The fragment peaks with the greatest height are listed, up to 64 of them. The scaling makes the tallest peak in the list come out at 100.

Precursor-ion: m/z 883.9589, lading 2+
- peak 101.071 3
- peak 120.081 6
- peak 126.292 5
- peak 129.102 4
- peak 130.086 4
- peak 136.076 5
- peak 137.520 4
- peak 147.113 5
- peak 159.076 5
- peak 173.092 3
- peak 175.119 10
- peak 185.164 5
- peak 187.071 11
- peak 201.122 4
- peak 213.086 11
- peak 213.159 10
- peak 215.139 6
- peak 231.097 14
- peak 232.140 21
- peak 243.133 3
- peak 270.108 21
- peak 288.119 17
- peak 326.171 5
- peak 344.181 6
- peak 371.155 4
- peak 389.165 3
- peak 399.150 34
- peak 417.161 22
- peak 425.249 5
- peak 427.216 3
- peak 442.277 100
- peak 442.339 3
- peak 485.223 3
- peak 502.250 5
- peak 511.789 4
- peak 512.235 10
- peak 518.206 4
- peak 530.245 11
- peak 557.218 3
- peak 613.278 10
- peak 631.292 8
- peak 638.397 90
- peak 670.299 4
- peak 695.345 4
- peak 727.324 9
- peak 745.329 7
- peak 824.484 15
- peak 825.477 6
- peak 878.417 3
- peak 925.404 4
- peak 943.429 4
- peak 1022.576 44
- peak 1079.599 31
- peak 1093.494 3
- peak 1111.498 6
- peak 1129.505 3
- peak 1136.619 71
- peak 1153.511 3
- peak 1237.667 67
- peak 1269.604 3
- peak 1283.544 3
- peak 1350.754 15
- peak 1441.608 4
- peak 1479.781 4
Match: DATELTGGPTWPVPLGR 99%
PTMs: none; Elemental formula: C79H123N21O25; Theoretical neutral mass: 1765.8999 Da; Error: +1.9 ppm; Matched intensity: 85%; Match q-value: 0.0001; From protein: Peroxidase (AXG93_1615s1030, A0A176VUG6); Order not shown by the fragments: D1-A2, P9-T10, P12-V13, P14-L15
Ion assignments: y1+ at 175.119 | y2+ at 232.140 | y4+ at 442.277 | y6+ at 638.397 | y9+ at 1022.576 | y9++ at 511.789 | y10+ at 1079.599 | y11+ at 1136.619 | y12+ at 1237.667 | y13+ at 1350.754 | y14+ at 1479.781 | b2+ at 187.071 | b3+ at 288.119 | b4+ at 417.161 | b5+ at 530.245 | b6+ at 631.292 | b8+ at 745.329 | b10+ at 943.429 | b11+ at 1129.505 | y4-NH3+ at 425.249 | b3-H2O+ at 270.108 | b4-H2O+ at 399.150 | b5-H2O+ at 512.235 | b6-H2O+ at 613.278 | b7-H2O+ at 670.299 | b8-H2O+ at 727.324 | b11-H2O+ at 1111.498 | a2+ at 159.076 | a4+ at 389.165 | a5+ at 502.250 | int(AT) at 173.092 | int(TE-H2O) at 213.086 | int(LT) at 215.139 | int(TE) at 231.097 | int(EL) at 243.133 | int(TEL-H2O) at 326.171 | int(TEL) at 344.181

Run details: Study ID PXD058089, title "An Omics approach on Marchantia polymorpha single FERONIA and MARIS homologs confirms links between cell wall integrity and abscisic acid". The sample derives from Marchantia polymorpha. Recorded for this sample: run type: fraction series; material: thallus with rhizoids; pooled conditions: Tak-1, Tak-2, Mpfer-1, Mpmri-1; extract: strong cation exchange fractionation; fraction: SCX fraction 5. Proteolytic enzyme: trypsin. Measured on Q Exactive Plus (HCD).